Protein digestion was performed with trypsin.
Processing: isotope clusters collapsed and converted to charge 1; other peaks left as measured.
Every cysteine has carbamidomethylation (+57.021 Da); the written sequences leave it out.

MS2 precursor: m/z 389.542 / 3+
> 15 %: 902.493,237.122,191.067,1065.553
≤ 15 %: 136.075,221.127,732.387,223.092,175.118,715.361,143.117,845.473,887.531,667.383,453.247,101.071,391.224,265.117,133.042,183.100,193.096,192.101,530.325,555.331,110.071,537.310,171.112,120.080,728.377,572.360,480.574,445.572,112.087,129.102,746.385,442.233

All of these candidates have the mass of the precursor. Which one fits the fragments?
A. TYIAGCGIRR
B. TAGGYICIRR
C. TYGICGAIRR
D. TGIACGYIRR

C, i.e. TYGICGAIRR.

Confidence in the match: 99%
Assigned peaks: imm R-NH3 (112.087), imm C(cam) (133.042), imm Y (136.075), internal-GI-CO (143.117), internal-GI (171.112), y1+ (175.118), a2+ (237.122), b2+ (265.117), y5-NH3+ (555.331), y5+ (572.360), y6-NH3+ (715.361), y6+ (732.387), y7+ (845.473), y8+ (902.493), y9+ (1065.553)